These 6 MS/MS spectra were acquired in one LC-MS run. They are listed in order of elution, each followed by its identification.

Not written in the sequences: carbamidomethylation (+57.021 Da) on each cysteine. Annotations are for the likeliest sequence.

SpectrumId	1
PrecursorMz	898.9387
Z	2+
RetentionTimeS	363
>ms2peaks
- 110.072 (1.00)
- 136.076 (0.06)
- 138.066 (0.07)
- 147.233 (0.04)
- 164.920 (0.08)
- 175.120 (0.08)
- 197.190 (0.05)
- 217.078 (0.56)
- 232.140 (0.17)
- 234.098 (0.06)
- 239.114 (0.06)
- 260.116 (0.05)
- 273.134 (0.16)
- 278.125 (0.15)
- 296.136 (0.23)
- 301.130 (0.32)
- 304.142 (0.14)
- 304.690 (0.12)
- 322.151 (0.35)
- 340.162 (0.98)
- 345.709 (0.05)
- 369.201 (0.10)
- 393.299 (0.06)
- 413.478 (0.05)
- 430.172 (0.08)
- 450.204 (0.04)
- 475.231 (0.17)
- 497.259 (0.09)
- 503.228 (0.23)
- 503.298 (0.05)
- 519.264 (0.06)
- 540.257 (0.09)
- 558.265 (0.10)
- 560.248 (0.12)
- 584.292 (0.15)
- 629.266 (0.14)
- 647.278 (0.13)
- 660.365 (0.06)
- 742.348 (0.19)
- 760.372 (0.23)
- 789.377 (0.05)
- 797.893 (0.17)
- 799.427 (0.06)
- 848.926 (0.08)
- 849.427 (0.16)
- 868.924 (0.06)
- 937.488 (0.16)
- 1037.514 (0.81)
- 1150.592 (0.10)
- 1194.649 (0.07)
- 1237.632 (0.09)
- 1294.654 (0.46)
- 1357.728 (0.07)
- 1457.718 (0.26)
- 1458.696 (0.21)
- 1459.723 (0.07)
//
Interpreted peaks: 110.072 -> H immonium; 136.076 -> Y immonium; 175.120 -> y1; 232.140 -> y2; 239.114 -> internal TH; 273.134 -> internal HY-CO; 301.130 -> internal HY; 322.151 -> b3-H2O; 340.162 -> b3; 369.201 -> y3; 475.231 -> a4; 497.259 -> y4; 503.228 -> b4; 519.264 -> y8++; 560.248 -> b5; 584.292 -> y5; 629.266 -> b6-H2O; 647.278 -> b6; 742.348 -> b7-H2O; 760.372 -> b7; 789.377 -> y13-NH3++; 797.893 -> y13++; 1037.514 -> y8; 1150.592 -> y9; 1237.632 -> y10; 1294.654 -> y11; 1457.718 -> y12
Putative peptide: TTHYGSLPQK(+100.02)SQHGR (confident, 99%)

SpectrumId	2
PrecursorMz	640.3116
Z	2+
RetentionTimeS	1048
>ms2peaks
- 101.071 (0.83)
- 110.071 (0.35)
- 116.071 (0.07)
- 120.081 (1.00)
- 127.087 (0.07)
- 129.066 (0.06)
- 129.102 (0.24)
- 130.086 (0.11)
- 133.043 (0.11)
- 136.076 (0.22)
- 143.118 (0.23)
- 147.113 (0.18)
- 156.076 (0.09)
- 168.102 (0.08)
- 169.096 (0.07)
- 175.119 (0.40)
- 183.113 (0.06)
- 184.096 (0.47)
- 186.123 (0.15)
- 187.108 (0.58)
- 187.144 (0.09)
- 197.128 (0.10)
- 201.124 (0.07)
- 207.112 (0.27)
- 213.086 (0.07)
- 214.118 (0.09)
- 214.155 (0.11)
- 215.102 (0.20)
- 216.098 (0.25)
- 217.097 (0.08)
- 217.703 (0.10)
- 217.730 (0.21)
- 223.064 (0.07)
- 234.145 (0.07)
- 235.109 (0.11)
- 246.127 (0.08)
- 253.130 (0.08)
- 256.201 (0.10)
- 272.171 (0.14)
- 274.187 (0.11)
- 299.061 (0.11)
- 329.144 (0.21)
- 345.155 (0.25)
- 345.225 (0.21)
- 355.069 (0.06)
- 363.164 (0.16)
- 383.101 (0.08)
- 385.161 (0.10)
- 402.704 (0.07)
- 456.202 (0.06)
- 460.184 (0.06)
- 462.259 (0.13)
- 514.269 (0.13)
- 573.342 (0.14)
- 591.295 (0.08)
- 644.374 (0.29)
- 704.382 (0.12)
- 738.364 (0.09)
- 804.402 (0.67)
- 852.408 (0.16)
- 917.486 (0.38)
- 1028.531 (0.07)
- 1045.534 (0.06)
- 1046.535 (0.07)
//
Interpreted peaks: 120.081 -> F immonium; 129.102 -> y1-H2O; 130.086 -> y1-NH3; 147.113 -> y1; 187.108 -> a2; 215.102 -> b2; 234.145 -> y2; 329.144 -> b3; 462.259 -> y3; 591.295 -> y4; 738.364 -> y5; 852.408 -> y6
Putative peptide: DVNVNFEK(+100.02)SK (confident, 99%)

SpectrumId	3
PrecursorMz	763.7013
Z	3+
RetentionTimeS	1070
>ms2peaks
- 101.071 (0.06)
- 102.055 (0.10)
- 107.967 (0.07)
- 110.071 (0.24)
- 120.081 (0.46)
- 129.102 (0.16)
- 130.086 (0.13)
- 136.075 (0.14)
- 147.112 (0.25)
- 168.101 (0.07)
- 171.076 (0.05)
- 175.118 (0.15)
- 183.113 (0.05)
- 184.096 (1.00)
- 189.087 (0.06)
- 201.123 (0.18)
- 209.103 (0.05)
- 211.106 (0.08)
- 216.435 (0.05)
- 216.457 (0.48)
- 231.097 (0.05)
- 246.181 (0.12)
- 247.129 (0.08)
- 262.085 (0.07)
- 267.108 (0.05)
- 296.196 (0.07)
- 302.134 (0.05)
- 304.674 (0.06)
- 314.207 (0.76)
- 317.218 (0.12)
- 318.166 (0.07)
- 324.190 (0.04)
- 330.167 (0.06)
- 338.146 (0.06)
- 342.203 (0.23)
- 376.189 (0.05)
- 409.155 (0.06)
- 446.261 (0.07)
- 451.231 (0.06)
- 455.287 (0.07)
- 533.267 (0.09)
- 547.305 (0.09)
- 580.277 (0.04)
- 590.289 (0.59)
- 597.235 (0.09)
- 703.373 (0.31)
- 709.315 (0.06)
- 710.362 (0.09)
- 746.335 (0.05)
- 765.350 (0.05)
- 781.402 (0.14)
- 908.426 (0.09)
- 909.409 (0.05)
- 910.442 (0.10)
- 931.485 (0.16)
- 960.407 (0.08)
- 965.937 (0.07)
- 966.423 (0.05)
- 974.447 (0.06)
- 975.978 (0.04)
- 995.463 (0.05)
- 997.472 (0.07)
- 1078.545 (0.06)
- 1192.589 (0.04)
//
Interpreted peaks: 101.071 -> Q immonium; 102.055 -> E immonium; 110.071 -> H immonium; 129.102 -> y1-H2O; 130.086 -> y1-NH3; 136.075 -> Y immonium; 147.112 -> y1; 201.123 -> a1; 246.181 -> y2; 302.134 -> internal TEA; 314.207 -> a2; 317.218 -> y3; 324.190 -> b2-H2O; 338.146 -> internal EAH; 342.203 -> b2; 446.261 -> y4; 451.231 -> internal LEAH; 455.287 -> b3; 547.305 -> y5; 710.362 -> y6; 746.335 -> b12-NH3++; 781.402 -> y7; 909.409 -> y16-NH3++; 910.442 -> y8; 965.937 -> y17-NH3++; 974.447 -> y17++; 997.472 -> y9
Putative peptide: K(+100.02)LLEAHEEQNSEAYTEAVK (confident, 99%)

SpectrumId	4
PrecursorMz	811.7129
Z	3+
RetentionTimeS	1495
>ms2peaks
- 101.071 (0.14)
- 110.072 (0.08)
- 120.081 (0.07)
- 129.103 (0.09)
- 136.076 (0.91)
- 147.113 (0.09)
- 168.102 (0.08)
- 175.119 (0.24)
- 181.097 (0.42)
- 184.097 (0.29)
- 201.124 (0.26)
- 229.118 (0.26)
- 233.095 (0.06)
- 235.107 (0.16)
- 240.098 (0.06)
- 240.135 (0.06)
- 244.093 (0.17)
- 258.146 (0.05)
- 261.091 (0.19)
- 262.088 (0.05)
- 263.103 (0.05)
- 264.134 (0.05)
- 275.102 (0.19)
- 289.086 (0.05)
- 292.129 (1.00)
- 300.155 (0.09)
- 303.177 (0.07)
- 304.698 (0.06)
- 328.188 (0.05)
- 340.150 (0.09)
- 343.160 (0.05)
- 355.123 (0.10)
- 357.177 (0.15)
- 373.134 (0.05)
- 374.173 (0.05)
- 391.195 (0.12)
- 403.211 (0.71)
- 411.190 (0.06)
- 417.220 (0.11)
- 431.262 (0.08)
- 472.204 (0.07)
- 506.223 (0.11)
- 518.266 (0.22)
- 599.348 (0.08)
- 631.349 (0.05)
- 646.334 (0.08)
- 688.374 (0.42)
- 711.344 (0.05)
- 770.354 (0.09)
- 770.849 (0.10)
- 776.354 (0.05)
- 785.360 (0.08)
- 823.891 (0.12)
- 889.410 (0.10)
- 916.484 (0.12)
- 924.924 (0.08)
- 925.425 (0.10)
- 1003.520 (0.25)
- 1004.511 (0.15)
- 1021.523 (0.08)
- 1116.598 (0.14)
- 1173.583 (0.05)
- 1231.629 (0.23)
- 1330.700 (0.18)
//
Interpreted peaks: 101.071 -> Q immonium; 175.119 -> y1; 201.124 -> a2; 229.118 -> b2; 300.155 -> internal DLA; 340.150 -> b3-NH3; 355.123 -> internal EQD-H2O; 357.177 -> b3; 373.134 -> internal EQD; 403.211 -> y3; 472.204 -> b4; 646.334 -> y5; 823.891 -> y14++; 889.410 -> y15++; 924.924 -> y16++; 925.425 -> y16++ isotope; 1173.583 -> y9
Putative peptide: VEQDLAMGTDAEGEK(+100.02)IKDPMR (probable, 95%)

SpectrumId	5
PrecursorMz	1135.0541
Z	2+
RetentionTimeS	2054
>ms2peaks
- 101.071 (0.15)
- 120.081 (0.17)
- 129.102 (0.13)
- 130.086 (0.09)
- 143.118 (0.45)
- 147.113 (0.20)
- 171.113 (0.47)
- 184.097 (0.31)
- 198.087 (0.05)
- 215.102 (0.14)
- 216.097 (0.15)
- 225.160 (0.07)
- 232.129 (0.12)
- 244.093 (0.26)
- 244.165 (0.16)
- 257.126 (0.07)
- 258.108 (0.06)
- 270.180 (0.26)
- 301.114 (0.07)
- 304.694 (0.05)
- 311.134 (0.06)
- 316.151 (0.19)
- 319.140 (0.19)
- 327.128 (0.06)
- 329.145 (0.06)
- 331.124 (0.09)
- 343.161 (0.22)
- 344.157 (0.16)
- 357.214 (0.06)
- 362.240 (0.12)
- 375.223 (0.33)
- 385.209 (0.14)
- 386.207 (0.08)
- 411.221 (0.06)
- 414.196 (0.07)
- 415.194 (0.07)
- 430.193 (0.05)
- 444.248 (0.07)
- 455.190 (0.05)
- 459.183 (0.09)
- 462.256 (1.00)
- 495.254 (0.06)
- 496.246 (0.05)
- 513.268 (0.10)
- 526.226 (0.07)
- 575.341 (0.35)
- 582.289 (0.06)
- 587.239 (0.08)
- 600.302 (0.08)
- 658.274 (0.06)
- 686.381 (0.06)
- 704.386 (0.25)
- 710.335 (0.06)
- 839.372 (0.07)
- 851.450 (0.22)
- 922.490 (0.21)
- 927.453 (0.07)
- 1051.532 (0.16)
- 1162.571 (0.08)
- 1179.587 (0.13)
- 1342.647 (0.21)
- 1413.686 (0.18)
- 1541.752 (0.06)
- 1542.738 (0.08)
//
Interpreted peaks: 101.071 -> Q immonium; 120.081 -> F immonium; 129.102 -> y1-H2O; 130.086 -> y1-NH3; 143.118 -> a2; 147.113 -> y1; 171.113 -> b2; 198.087 -> internal QS-H2O; 215.102 -> internal VD; 216.097 -> internal QS; 244.093 -> internal DQ; 257.126 -> internal QQ; 258.108 -> internal QE; 270.180 -> b3; 311.134 -> internal QEA-H2O; 316.151 -> internal SK(+100.02); 329.145 -> internal QEA; 331.124 -> internal DQS; 343.161 -> internal VDQ; 344.157 -> internal QSQ; 357.214 -> y2-H2O; 375.223 -> y2; 385.209 -> b4; 415.194 -> internal SQQA; 430.193 -> internal VDQS; 444.248 -> y3-H2O; 459.183 -> internal DQSQ; 462.256 -> y3; 495.254 -> b5-H2O; 496.246 -> b5-NH3; 513.268 -> b5; 575.341 -> y4; 582.289 -> b6-H2O; 600.302 -> b6; 686.381 -> y5-H2O; 704.386 -> y5; 851.450 -> y6; 922.490 -> y7; 927.453 -> b9; 1051.532 -> y8; 1162.571 -> y9-NH3; 1179.587 -> y9; 1342.647 -> y10; 1413.686 -> y11; 1541.752 -> y12
Putative peptide: GIVDQSQQAYQEAFEISK(+100.02)K (confident, 99%)

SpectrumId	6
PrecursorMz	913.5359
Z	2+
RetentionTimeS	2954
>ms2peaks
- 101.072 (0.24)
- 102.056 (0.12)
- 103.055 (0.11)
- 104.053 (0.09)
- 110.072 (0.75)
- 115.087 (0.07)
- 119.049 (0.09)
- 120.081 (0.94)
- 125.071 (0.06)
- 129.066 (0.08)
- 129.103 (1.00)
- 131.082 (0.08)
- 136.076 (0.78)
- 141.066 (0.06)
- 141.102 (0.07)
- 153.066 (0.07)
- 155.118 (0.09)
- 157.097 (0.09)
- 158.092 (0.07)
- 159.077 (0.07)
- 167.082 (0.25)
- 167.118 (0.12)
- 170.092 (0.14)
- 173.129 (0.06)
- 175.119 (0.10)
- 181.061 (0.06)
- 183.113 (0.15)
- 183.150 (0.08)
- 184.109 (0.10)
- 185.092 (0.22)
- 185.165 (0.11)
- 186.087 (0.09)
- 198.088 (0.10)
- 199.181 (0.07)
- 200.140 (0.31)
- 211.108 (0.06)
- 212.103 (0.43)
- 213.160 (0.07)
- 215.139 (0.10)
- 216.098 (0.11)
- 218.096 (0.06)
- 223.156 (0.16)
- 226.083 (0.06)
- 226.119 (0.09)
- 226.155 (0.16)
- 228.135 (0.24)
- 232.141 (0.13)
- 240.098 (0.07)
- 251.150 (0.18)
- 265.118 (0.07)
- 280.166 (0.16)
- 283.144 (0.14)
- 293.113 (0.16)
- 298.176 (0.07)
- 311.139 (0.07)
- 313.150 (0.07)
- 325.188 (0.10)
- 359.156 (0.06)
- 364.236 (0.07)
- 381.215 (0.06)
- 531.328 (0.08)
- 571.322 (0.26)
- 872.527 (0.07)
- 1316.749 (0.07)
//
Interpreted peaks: 102.056 -> E immonium; 158.092 -> y1-NH3; 175.119 -> y1; 185.165 -> a2; 213.160 -> b2; 531.328 -> y5; 872.527 -> y7; 1316.749 -> y11
Putative peptide: VLPSITTEILK(+100.02)SVVAR (probable, 90%)

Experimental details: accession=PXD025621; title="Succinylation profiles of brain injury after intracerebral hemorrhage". Sample from Mus musculus. The study asks how lysine succinylation of brain proteins changes after intracerebral hemorrhage in mice. Hemorrhage was induced by collagenase injection into the left striatum, with saline-injected sham controls. Brain tissue was taken 3 days later for label-free quantitative succinylproteomics, with three biological replicates per group. The sample: strain: C57BL/6; material: brain tissue; treatment: sham (saline injection); time: 3 days after surgery; extract: succinyllysine-enriched peptides. The sample was digested using trypsin. Spectra were recorded on Q Exactive HF using HCD fragmentation.